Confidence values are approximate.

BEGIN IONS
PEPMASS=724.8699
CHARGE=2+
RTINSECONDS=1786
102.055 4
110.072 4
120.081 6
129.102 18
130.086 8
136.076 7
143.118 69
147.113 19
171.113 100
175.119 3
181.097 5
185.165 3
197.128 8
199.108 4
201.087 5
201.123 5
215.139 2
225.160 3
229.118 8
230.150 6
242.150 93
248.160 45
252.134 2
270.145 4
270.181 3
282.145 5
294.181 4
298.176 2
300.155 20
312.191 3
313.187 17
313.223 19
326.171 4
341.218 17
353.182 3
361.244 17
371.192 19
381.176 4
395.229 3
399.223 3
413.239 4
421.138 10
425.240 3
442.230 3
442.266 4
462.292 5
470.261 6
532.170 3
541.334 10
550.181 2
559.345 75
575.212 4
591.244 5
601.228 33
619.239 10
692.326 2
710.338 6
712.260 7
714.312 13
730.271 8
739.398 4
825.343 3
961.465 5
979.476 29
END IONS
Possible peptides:
- AVAVEPTAC(triox)PTLTK 90%
Modified residues: trioxidation on C9
Elemental formula: C61H105N15O23S
Calculated mass: 1447.7228 Da
Mass error: +1.7 ppm
Cleavages seen: 10 of 13
Residues the ladder does not order: A1-V2, P6-A8
Explained peaks: y1 (147.11), y2 (248.16), y3 (361.24), y4 (462.29), y5 (559.35), y6 (710.34), y9 (979.48), b2 (171.11), b3 (242.15), b4 (341.22), b5 (470.26), b8 (739.40), y1-H2O (129.10), y1-NH3 (130.09), y2-H2O (230.15), y5-H2O (541.33), y6-H2O (692.33), y9-H2O (961.47), a2 (143.12), a4 (313.22), a5 (442.27), internal PT-H2O (181.10), internal TL-H2O (197.13), internal PT (199.11), internal VE-CO (201.12), internal TL (215.14), internal VE (229.12), internal PTA-H2O (252.13), internal PTA (270.15), internal VAV (270.18), internal AVE-H2O (282.15), internal PTL-H2O (294.18), internal AVE (300.16), internal PTL (312.19), internal VEP (326.17), internal VAVE (399.22), internal PTLT (413.24), internal PTAC(triox) (421.14), internal PTAC(triox)PT (619.24), imm E (102.06)

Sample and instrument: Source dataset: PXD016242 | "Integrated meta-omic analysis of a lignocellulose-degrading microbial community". The sample: organism: SEM1b microbial consortium (Ruminiclostridium thermocellum, Coprothermobacter proteolyticus, Methanothermobacter thermautotrophicus and others); material: cells from culture; medium: spruce cellulose medium; time: 23 h. The peptides result from digestion with trypsin. The instrument was Q Exactive, and the fragmentation method was HCD.